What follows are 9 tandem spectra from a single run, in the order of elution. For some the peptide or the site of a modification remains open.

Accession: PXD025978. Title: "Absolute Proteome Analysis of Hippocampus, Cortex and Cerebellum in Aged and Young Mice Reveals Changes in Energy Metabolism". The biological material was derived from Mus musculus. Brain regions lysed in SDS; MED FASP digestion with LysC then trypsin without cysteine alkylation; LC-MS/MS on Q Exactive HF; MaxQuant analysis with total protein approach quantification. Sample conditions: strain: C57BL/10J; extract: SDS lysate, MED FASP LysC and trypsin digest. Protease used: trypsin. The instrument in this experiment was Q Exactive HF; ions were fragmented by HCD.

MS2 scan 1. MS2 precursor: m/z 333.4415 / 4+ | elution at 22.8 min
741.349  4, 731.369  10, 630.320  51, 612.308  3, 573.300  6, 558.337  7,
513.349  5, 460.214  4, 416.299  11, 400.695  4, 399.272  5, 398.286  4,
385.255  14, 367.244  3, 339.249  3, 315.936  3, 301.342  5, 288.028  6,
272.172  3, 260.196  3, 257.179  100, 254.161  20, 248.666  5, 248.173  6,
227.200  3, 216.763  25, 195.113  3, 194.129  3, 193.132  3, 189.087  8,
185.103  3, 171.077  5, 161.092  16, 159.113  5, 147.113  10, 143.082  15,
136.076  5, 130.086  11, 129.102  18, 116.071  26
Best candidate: STGLRTSDPRLK
Probability: 0.90
Close rivals: none in contention
Annotated peaks:
| m/z | ion |
|---|---|
| 129.102 | y1-H2O |
| 130.086 | y1-NH3 |
| 147.113 | y1 |
| 161.092 | a2 |
| 171.077 | b2-H2O |
| 189.087 | b2 |
| 248.666 | y4-NH3^2+ |
| 254.161 | int PR |
| 257.179 | y4^2+ |
| 260.196 | y2 |
| 367.244 | int PRL |
| 398.286 | y3-H2O |
| 399.272 | y3-NH3 |
| 400.695 | b8-H2O^2+ |
| 416.299 | y3 |
| 460.214 | int RTSD |
| 513.349 | y4 |

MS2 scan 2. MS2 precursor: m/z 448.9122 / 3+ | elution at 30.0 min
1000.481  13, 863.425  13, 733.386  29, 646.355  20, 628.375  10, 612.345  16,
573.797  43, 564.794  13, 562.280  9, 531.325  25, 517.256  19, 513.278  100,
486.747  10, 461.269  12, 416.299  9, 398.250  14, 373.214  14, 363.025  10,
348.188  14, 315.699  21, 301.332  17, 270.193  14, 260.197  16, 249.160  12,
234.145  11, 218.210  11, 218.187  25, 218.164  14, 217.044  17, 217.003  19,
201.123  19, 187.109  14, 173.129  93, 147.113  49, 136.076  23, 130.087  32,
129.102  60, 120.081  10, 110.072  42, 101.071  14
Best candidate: RLQDVSGQLNSK
Probability: 0.99
Close rivals: none in contention
Annotated peaks:
| m/z | ion |
|---|---|
| 101.071 | Imm-Q |
| 129.102 | y1-H2O |
| 130.087 | y1-NH3 |
| 147.113 | y1 |
| 234.145 | y2 |
| 270.193 | b2 |
| 348.188 | y3 |
| 398.250 | b3 |
| 461.269 | y4 |
| 513.278 | b4 |
| 612.345 | b5 |
| 646.355 | y6 |
| 733.386 | y7 |

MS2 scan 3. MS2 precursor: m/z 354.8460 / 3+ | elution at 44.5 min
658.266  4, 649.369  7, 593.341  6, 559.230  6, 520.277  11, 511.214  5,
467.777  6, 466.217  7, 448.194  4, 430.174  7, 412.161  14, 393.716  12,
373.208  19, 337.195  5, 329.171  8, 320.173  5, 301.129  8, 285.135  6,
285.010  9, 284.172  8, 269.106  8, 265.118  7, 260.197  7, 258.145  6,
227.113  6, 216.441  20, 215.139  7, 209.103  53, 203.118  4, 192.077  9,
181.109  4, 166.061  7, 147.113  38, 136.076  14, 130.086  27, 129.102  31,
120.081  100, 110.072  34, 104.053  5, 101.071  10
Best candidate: LEYHFPEK
Probability: 0.99
Close rivals: none in contention
Annotated peaks:
| m/z | ion |
|---|---|
| 110.072 | Imm-H |
| 120.081 | Imm-F |
| 129.102 | y1-H2O |
| 130.086 | y1-NH3 |
| 136.076 | Imm-Y |
| 147.113 | y1 |
| 215.139 | a2 |
| 258.145 | y2-H2O |
| 285.135 | int HF |
| 301.129 | int YH |
| 329.171 | y5^2+ |
| 373.208 | y3 |
| 412.161 | int EYH-H2O |
| 430.174 | int EYH |
| 448.194 | int YHF |
| 466.217 | y7-H2O^2+ |
| 520.277 | y4 |

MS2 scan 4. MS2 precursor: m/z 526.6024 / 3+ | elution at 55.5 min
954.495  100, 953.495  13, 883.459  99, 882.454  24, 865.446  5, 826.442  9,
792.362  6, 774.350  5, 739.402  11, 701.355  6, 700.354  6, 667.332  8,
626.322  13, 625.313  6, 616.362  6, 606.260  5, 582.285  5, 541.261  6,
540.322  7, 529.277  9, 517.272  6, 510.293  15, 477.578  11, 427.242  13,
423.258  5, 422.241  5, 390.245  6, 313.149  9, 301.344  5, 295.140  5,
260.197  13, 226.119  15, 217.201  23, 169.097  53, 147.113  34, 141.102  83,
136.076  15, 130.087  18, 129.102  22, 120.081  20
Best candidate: FPGLSGNADDTLSRK
Probability: 0.90
Close rivals: none in contention
Annotated peaks:
| m/z | ion |
|---|---|
| 120.081 | Imm-F |
| 129.102 | y1-H2O |
| 130.087 | y1-NH3 |
| 147.113 | y1 |
| 390.245 | y3 |
| 477.578 | y14^3+ |
| 582.285 | y11^2+ |
| 667.332 | y13^2+ |
Further peaks fit a co-eluting peptide: RAAQLCGAGMAAVVEK [z=3] - b4 427.242, b5 540.322, y6 616.362, b7 700.354

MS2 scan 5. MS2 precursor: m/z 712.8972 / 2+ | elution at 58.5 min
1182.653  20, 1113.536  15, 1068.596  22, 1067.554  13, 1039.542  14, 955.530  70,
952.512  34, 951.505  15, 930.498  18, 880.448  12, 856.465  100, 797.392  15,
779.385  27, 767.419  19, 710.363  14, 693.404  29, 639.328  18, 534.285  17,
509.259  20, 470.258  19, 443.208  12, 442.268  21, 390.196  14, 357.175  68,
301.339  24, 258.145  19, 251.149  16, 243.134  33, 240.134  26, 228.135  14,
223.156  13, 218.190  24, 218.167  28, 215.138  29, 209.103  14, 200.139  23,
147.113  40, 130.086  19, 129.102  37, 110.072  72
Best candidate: LENLVYYNRLK
Probability: 0.99
Close rivals: none in contention
Annotated peaks:
| m/z | ion |
|---|---|
| 129.102 | y1-H2O |
| 130.086 | y1-NH3 |
| 147.113 | y1 |
| 200.139 | int NL-CO |
| 215.138 | a2 |
| 228.135 | int NL |
| 243.134 | b2 |
| 357.175 | b3 |
| 470.258 | b4 |
| 693.404 | y5 |
| 856.465 | y6 |
| 955.530 | y7 |
| 1182.653 | y9 |

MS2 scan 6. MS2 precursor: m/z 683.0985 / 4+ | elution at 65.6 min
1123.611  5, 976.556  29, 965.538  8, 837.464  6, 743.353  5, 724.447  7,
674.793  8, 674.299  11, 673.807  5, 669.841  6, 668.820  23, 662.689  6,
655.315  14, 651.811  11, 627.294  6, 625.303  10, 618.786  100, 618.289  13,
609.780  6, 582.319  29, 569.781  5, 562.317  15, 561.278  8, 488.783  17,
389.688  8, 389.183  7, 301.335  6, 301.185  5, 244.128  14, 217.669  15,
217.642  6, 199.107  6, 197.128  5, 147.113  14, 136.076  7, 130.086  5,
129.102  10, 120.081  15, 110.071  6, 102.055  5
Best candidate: APAPAAPAAAEPQAEAPAAAASSEQSVAVK
Probability: 0.60
Close rivals: none in contention
Annotated peaks:
| m/z | ion |
|---|---|
| 102.055 | Imm-E |
| 129.102 | y1-H2O |
| 130.086 | y1-NH3 |
| 147.113 | y1 |

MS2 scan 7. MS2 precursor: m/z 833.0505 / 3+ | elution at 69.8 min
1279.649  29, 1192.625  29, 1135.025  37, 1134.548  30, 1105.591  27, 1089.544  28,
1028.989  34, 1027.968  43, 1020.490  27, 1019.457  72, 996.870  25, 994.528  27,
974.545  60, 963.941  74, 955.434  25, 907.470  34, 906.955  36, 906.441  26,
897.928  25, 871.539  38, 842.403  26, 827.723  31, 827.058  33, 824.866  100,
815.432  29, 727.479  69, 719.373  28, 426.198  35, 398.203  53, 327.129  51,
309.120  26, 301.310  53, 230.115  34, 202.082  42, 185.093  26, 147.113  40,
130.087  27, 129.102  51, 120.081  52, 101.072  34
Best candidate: QTNVQDQMDSASSMCGSPLIRTK
Probability: 0.99
Close rivals: none in contention
Annotated peaks:
| m/z | ion |
|---|---|
| 101.072 | a1 |
| 129.102 | y1-H2O |
| 130.087 | y1-NH3 |
| 147.113 | y1 |
| 185.093 | int SP |
| 230.115 | b2 |
| 327.129 | b3-NH3 |
| 426.198 | b4-NH3 |
| 719.373 | y14^2+ |
| 727.479 | y6 |
| 827.058 | precursor-H2O^3+ |
| 842.403 | y16^2+ |
| 871.539 | y8 |
| 897.928 | y17-NH3^2+ |
| 906.441 | y17^2+ |
| 955.434 | y18-NH3^2+ |
| 963.941 | y18^2+ |
| 974.545 | y9 |
| 1019.457 | y19-NH3^2+ |
| 1027.968 | y19^2+ |
| 1105.591 | y10 |
| 1192.625 | y11 |
| 1279.649 | y12 |

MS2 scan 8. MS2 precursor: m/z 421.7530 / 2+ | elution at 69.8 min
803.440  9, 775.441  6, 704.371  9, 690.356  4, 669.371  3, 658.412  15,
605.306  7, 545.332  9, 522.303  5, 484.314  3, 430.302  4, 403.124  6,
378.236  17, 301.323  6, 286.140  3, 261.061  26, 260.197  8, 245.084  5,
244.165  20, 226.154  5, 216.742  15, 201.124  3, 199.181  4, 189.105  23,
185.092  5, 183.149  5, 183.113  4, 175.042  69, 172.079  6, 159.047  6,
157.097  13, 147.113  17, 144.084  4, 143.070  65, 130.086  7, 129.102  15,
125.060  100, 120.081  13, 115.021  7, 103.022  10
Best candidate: SPLDAVLK
Probability: 0.99
Close rivals: none in contention
Annotated peaks:
| m/z | ion |
|---|---|
| 129.102 | y1-H2O |
| 130.086 | y1-NH3 |
| 147.113 | y1 |
| 157.097 | a2 |
| 185.092 | b2 |
| 260.197 | y2 |
| 378.236 | y7^2+ |
| 430.302 | y4 |
| 545.332 | y5 |
| 658.412 | y6 |

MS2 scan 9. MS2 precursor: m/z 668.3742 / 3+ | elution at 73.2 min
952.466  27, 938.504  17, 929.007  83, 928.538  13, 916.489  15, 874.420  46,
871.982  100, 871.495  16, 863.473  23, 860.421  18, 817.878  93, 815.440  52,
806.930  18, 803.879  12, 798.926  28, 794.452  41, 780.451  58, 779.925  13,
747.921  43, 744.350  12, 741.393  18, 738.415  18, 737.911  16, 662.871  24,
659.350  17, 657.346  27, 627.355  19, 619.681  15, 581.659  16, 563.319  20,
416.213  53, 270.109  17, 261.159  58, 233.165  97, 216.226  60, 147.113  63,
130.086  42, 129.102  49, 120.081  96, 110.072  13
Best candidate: FLIATGERPRYLGIPGDK
Probability: 0.90
Close rivals: none in contention
Annotated peaks:
| m/z | ion |
|---|---|
| 120.081 | Imm-F |
| 129.102 | y1-H2O |
| 130.086 | y1-NH3 |
| 147.113 | y1 |
| 233.165 | a2 |
| 261.159 | b2 |
| 270.109 | int PGD |
| 416.213 | y4 |
| 581.659 | y16^3+ |
| 627.355 | y11-H2O^2+ |
| 737.911 | b13^2+ |
| 738.415 | b13^2+ M+1 |
| 779.925 | y14^2+ |
| 794.452 | b14^2+ |
| 806.930 | y15-NH3^2+ |
| 815.440 | y15^2+ |
| 863.473 | y16-NH3^2+ |
| 871.495 | b16^2+ |
| 871.982 | y16^2+ |
| 929.007 | b17^2+ |